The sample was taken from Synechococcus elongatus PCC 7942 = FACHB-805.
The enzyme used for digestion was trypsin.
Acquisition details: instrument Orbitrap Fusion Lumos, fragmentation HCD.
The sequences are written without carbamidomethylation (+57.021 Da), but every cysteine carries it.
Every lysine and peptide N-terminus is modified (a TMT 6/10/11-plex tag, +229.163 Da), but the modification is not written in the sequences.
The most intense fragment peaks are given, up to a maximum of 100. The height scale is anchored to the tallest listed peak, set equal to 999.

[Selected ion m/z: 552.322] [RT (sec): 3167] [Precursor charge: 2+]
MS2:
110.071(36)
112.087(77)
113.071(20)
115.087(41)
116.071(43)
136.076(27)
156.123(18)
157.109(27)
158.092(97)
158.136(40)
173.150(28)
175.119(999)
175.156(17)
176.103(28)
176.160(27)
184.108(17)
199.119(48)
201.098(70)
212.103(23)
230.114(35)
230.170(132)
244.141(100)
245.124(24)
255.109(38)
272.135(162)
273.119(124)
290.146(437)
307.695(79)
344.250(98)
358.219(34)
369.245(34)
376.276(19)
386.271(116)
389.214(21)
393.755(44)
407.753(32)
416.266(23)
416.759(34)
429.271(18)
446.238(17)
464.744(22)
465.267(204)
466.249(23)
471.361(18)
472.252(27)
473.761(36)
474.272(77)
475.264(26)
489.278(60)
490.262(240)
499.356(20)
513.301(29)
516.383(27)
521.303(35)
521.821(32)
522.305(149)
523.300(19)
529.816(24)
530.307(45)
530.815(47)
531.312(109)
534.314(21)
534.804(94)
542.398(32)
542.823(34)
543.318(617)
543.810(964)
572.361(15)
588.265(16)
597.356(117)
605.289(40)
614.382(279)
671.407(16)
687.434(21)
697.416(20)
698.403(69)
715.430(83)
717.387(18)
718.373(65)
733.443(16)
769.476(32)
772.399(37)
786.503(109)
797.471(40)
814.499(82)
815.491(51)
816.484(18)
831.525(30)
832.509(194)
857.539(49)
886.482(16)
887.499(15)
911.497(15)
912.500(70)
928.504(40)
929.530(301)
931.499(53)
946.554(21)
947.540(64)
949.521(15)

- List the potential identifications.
  RIDTVN[Deamidated]R [0.99]

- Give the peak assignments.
  112.087 imm R-NH3, 157.109 y1-H2O, 158.092 y1-NH3, 175.119 y1, 230.170 tag ion, 272.135 y2-H2O, 273.119 y2-NH3, 290.146 y2, 358.219 b4++, 386.271 b1, 389.214 y3, 407.753 b5++, 465.267 b6++, 471.361 a2, 472.252 y4-H2O, 490.262 y4, 499.356 b2, 543.318 parent-H2O++, 543.810 parent-NH3++, 588.265 y5-NH3, 597.356 b3-NH3, 605.289 y5, 614.382 b3, 687.434 a4, 697.416 b4-H2O, 698.403 b4-NH3, 715.430 b4, 718.373 y6, 786.503 a5, 797.471 b5-NH3, 814.499 b5, 815.491 b5 M+1, 816.484 b5 M+2, 912.500 b6-NH3, 929.530 b6

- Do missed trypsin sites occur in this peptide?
  n = 1; after R1.

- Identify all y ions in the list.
  y1, y2, y3, y4, y5 and y6.

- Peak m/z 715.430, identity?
  What appears at m/z 715.430 is b4, namely the first 4 residues (RIDT), charge 1+.

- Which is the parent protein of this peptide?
  C-phycocyanin beta subunit (cpcB1, P06539), residues 38 to 44; the same sequence is also encoded elsewhere (other genes: 1).